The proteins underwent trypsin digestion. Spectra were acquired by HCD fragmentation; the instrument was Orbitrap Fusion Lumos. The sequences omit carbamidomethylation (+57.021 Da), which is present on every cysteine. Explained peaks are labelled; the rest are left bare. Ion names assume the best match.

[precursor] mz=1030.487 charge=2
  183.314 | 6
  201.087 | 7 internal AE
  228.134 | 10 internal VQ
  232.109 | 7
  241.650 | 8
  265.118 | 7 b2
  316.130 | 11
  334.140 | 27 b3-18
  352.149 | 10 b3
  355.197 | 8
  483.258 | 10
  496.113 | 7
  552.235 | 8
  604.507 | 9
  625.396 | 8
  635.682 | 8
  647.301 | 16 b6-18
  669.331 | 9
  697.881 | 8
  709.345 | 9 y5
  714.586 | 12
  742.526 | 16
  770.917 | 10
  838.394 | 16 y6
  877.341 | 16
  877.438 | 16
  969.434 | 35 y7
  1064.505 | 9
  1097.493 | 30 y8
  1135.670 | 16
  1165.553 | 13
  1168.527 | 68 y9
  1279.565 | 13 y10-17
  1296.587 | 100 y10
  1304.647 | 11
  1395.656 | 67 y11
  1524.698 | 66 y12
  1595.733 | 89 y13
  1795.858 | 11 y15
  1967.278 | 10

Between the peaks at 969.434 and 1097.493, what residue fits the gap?
That is a gap of 128.059, so it matches glutamine (Q) (residue mass 128.059).

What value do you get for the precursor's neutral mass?
2058.959 Da, obtained as 2 × (m/z − 1.00728).

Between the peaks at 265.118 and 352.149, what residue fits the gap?
gap=87.031; residue=serine (S); residue mass=87.032

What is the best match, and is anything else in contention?
YTSIAEVQAQMEEEYLR (firm, 99%)

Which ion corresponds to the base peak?
It is y10 at m/z 1296.587: the last 10 residues (QAQMEEEYLR), charge 1+.